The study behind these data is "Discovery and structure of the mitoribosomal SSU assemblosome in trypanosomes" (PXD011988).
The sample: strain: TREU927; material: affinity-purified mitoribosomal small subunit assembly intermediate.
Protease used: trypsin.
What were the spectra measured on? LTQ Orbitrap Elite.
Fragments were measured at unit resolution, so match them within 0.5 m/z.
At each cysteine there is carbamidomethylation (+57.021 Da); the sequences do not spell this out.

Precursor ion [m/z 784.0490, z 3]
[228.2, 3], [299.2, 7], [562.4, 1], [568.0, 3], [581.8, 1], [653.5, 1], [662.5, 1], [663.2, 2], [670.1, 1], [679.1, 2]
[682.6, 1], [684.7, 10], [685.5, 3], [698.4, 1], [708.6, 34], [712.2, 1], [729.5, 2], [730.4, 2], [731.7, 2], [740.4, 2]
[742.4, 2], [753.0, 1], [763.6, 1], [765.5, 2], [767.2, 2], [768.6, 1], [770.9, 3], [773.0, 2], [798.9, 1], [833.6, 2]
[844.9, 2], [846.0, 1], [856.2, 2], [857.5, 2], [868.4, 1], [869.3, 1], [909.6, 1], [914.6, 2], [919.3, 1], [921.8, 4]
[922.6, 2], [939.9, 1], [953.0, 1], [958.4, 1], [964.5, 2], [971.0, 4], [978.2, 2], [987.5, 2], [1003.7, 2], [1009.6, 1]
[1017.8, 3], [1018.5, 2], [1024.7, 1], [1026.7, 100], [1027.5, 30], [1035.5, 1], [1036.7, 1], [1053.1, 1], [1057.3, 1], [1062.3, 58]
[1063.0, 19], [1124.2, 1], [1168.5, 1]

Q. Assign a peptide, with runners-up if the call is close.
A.
1. NIAPIMDICSTVPHASDHLMK | 99%

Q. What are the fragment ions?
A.
228.2 b2
299.2 b3
568.0 y10++
684.7 y18+++
708.6 y19+++
921.8 y16++
1026.7 y18++
1062.3 y19++